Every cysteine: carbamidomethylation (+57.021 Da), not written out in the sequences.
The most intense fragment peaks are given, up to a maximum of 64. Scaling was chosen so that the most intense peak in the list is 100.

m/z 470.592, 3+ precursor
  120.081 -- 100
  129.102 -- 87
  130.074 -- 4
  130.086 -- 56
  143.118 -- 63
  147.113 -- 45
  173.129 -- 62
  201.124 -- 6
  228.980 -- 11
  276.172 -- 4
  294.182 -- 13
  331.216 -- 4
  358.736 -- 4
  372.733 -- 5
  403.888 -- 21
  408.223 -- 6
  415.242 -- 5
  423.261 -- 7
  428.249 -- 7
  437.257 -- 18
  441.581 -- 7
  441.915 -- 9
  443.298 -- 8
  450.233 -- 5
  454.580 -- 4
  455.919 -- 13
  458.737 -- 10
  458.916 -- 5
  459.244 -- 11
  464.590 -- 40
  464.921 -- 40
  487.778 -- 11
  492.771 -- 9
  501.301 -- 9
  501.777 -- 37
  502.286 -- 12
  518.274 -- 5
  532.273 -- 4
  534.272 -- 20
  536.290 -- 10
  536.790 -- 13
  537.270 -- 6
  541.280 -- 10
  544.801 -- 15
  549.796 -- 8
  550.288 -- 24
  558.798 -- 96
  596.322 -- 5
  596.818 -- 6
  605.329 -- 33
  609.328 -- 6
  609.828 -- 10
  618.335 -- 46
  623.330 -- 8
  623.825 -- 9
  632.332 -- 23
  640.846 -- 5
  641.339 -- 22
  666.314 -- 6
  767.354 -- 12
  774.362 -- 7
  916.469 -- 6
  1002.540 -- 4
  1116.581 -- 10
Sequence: SLK(+14.02)GTK(+14.02)TEENFK
ID confidence: good
Calculated monoisotopic mass: 1408.7562 Da | Share of listed intensity explained: 72% | Order not shown by the fragments: G4-T5
Annotated peaks:
  120.081 -- 100 [imm F]
  129.102 -- 87 [y1-H2O]
  130.074 -- 4 [?]
  130.086 -- 56 [y1-NH3]
  143.118 -- 63 [?]
  147.113 -- 45 [y1]
  173.129 -- 62 [a2]
  201.124 -- 6 [b2]
  228.980 -- 11 [?]
  276.172 -- 4 [y2-H2O]
  294.182 -- 13 [y2]
  331.216 -- 4 [?]
  358.736 -- 4 [?]
  372.733 -- 5 [b7²⁺]
  403.888 -- 21 [y10³⁺]
  408.223 -- 6 [y3]
  415.242 -- 5 [?]
  423.261 -- 7 [?]
  428.249 -- 7 [b8-H2O²⁺]
  437.257 -- 18 [b8²⁺]
  441.581 -- 7 [y11³⁺]
  441.915 -- 9 [y11³⁺ isotope]
  443.298 -- 8 [int(K(+14.02)GTK(+14.02))]
  450.233 -- 5 [?]
  454.580 -- 4 [?]
  455.919 -- 13 [?]
  458.737 -- 10 [?]
  458.916 -- 5 [?]
  459.244 -- 11 [?]
  464.590 -- 40 [prec-H2O³⁺]
  464.921 -- 40 [prec-NH3³⁺]
  487.778 -- 11 [?]
  492.771 -- 9 [b9-H2O²⁺]
  501.301 -- 9 [b5]
  501.777 -- 37 [b9²⁺]
  502.286 -- 12 [?]
  518.274 -- 5 [?]
  532.273 -- 4 [?]
  534.272 -- 20 [y9²⁺]
  536.290 -- 10 [?]
  536.790 -- 13 [?]
  537.270 -- 6 [y4]
  541.280 -- 10 [?]
  544.801 -- 15 [?]
  549.796 -- 8 [b10-H2O²⁺]
  550.288 -- 24 [b10-NH3²⁺]
  558.798 -- 96 [b10²⁺]
  596.322 -- 5 [y10-H2O²⁺]
  596.818 -- 6 [y10-NH3²⁺]
  605.329 -- 33 [y10²⁺]
  609.328 -- 6 [?]
  609.828 -- 10 [?]
  618.335 -- 46 [?]
  623.330 -- 8 [b11-H2O²⁺]
  623.825 -- 9 [b11-NH3²⁺]
  632.332 -- 23 [b11²⁺]
  640.846 -- 5 [?]
  641.339 -- 22 [?]
  666.314 -- 6 [y5]
  767.354 -- 12 [y6]
  774.362 -- 7 [?]
  916.469 -- 6 [?]
  1002.540 -- 4 [b9]
  1116.581 -- 10 [b10]

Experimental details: Sample conditions: organism: Metallosphaera javensis; material: whole cells; treatment: none (host monoculture). Digestion was done with trypsin. Setup: Orbitrap Exploris 480, HCD.